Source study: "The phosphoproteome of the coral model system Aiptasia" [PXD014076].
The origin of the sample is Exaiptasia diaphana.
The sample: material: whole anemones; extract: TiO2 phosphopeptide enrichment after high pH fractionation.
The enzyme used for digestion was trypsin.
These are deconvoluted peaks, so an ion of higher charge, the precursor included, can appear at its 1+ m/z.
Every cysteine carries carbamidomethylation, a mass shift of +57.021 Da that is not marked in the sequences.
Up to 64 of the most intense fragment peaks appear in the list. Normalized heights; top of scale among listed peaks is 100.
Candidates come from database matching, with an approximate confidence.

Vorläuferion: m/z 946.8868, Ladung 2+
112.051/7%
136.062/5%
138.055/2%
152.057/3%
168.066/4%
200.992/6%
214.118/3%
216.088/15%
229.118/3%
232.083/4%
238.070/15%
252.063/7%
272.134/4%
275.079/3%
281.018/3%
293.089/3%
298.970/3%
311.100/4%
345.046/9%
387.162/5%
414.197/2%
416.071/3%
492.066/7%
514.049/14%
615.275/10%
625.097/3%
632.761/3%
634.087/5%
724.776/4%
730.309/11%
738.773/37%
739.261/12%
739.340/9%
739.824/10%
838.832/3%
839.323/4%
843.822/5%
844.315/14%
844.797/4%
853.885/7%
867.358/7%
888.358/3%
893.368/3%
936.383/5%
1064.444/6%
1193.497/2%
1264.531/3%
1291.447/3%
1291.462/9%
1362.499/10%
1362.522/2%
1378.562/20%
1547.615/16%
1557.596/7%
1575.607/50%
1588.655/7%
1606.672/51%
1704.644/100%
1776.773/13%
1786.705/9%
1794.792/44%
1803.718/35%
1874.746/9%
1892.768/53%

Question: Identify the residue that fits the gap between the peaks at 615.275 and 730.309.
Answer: The gap equals 115.034 and corresponds to aspartate (D), which has a residue mass of 115.027.

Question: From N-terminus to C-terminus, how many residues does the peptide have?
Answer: The peptide has 16 residues.

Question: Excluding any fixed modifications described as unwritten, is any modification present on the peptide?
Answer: Yes. The peptide carries the following: phosphorylation on S8.

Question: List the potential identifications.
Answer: RDDLDDHS[+79.9663]QEANVEVA (confidence 99%)

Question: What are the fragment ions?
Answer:
272.13,b2+
387.16,b3+
615.28,b5+
730.31,b6+
867.36,b7+
1291.46,b10+
1362.50,b11+
738.77,b12++
1575.61,b13+
1704.64,b14+
1803.72,b15+
936.38,b8-H3PO4+
1064.44,b9-H3PO4+
1193.50,b10-H3PO4+
1264.53,b11-H3PO4+
632.76,b11-H3PO4++
1378.56,b12-H3PO4+
1557.60,b13-H2O+
1606.67,b14-H3PO4+
843.82,b14-H2O++
844.32,b14-NH3++
1786.71,b15-NH3+
893.37,b15-H2O++
1547.62,a13+
1892.77,precursor+
214.12,int NV
229.12,int DL
414.20,int EANV

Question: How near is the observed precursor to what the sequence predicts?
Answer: Since the calculated m/z is 946.8865, the error works out to +0.3 ppm.

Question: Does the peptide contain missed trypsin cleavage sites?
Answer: 1, on the C-terminal side of R1.

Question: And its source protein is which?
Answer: Uncharacterized protein (A0A913XN03), residues 146 to 161.